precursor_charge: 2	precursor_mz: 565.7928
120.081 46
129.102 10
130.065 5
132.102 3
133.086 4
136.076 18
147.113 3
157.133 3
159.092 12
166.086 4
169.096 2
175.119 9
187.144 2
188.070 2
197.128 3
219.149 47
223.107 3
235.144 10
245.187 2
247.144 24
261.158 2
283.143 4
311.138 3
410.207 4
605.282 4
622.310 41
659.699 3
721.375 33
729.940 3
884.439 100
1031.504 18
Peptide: VFYVNWFR, very strong
Chemical formula: C58H75N13O11
Error: +0.1 ppm
Bonds covered: 5 of 7
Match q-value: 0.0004
Measured neutral mass: 1129.571 Da
Stretches of unproven order: N5-F7
Explained peaks:
mz,ion
175.119,y1
622.310,y4
721.375,y5
884.439,y6
1031.504,y7
247.144,b2
410.207,b3
605.282,y4-NH3
219.149,a2
283.143,internal-FY-CO
311.138,internal-FY
120.081,immonium F
136.076,immonium Y
159.092,immonium W

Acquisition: The protease used was trypsin. Precursors were fragmented using HCD; instrument: Q Exactive.